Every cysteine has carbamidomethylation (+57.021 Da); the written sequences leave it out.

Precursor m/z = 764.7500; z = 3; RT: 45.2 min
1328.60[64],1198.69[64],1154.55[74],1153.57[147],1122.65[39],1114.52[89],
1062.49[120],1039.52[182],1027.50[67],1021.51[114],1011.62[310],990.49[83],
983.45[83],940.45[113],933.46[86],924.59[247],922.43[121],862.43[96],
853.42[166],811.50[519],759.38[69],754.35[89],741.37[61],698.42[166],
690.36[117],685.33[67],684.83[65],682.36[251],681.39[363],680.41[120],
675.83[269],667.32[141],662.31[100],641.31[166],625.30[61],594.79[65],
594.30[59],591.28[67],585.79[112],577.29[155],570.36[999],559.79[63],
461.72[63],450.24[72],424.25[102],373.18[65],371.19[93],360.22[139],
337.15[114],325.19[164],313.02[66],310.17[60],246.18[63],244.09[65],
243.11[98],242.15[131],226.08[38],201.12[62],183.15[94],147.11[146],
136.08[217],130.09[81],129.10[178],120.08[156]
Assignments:
  147.11 y1 +K
  246.18 y2 +V
  360.22 y3 +N
  570.36 y5 +PL
  698.42 y6 +Q
  811.50 y7 +L
  924.59 y8 +L
  1011.62 y9 +S
  625.30 b6
  754.35 b7 +E
  853.42 b8 +V
  940.45 b9 +S
  1039.52 b10 +V
  1153.57 b11 +N
  577.29 b11++
  641.31 b12++ +Q
  684.83 b13++ +S
  741.37 b14++ +L
  129.10 y1-H2O
  130.09 y1-NH3
  681.39 y6-NH3
  1122.65 y10-NH3
  922.43 b9-H2O
  461.72 b9-H2O++
  1021.51 b10-H2O
  675.83 b13-H2O++
  201.12 internal SL
  242.15 internal LQ
  243.11 internal NQ
  325.19 internal PLN
  424.25 internal PLNV
  136.08 imm. Y
  685.33 b13++ isotope
Proposed peptide: YPGGIHEVSVNQSLLQPLNVK
Assignment confidence: almost certain
PTMs: none | Molecular formula: C103H166N28O31 | Calculated mass: 2291.2274 Da | Mass error: +0.3 ppm | Backbone bonds with an ion: 14 of 20 | Observed mass: 2291.228 Da | Order not fixed by the main ion series: Y1-H6, P17-L18

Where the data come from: The sample analysed here came from Homo sapiens. Frag. method: HCD.